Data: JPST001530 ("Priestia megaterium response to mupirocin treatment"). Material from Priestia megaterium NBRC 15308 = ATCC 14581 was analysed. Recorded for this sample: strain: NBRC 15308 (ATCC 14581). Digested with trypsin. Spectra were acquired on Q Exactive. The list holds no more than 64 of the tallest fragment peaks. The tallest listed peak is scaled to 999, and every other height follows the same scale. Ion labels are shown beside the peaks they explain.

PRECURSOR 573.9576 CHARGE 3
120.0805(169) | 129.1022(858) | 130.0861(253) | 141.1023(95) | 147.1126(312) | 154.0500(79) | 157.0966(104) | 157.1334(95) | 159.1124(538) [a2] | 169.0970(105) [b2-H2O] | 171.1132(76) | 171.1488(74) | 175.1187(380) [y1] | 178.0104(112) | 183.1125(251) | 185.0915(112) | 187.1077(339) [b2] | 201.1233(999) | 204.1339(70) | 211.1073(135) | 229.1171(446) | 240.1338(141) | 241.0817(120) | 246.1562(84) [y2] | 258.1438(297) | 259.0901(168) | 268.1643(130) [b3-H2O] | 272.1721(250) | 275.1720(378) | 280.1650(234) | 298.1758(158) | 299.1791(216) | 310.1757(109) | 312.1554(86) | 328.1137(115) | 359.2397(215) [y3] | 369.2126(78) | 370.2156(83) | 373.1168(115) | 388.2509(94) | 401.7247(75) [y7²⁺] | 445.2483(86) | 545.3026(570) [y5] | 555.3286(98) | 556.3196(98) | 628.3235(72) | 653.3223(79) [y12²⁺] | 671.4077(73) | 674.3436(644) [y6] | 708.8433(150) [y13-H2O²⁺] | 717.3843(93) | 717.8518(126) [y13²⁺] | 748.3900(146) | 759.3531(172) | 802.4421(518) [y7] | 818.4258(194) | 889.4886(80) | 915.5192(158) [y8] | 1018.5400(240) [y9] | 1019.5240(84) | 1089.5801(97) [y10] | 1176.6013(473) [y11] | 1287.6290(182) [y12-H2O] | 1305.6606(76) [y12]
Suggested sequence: VSVEESACLKEGEIAR
Match probability: 99%
PTMs: none | Mass error: +0.0 ppm | Intensity explained: 39% | Backbone bonds with an ion: 13 of 15 | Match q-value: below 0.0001 | Protein: Putative alp7A (BG04_5864, A0A0B6AWW0) | Residues: 173-188 | Organism: Priestia megaterium | Precursor neutral mass: 1718.851 Da